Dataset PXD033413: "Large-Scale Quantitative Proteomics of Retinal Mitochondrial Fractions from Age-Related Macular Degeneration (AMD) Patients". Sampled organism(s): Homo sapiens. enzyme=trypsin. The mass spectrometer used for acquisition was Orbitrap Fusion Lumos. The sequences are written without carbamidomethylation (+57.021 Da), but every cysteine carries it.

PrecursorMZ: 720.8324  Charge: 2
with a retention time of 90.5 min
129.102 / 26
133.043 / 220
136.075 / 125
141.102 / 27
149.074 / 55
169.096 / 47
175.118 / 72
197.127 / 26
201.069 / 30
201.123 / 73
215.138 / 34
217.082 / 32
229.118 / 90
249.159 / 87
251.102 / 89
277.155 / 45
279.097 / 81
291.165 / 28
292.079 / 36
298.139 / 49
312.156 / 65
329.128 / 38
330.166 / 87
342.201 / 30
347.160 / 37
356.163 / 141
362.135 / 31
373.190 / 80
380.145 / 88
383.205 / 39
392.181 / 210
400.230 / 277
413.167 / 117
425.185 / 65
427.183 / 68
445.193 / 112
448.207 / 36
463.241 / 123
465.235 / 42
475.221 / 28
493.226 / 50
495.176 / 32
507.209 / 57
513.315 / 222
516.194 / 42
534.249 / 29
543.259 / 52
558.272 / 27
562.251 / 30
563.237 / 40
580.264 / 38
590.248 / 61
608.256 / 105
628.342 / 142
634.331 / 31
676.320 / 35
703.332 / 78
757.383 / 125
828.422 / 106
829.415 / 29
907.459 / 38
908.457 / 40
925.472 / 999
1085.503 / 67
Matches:
1. (pyro)-QLMCPAEDLPQR (very strong, 99%)
Calculated monoisotopic mass: 1439.6537 Da
Cleavages seen: 8 of 11
Protein: Sodium- and chloride-dependent GABA transporter 2 (SLC6A13, Q9NSD5)
Protein positions: 566-577
Protein's organism: Homo sapiens
Measured neutral mass: 1439.650 Da
Order not shown by the fragments: Q1-M3, P10-Q11
Ions assigned: 175.12 is y1; 400.23 is y3; 513.32 is y4; 628.34 is y5; 757.38 is y6; 828.42 is y7; 925.47 is y8; 463.24 is y8++; 1085.50 is y9; 543.26 is y9++; 356.16 is b3; 516.19 is b4; 383.21 is y3-NH3; 907.46 is y8-H2O; 534.25 is y9-H2O++; 197.13 is a2; 141.10 is internal PA-CO; 169.10 is internal PA; 201.12 is internal DL-CO; 229.12 is internal DL; 292.08 is internal MC; 298.14 is internal PAE; 329.13 is internal CPA; 413.17 is internal PAED; 133.04 is imm. C(cam); 908.46 is y8-H2O iso1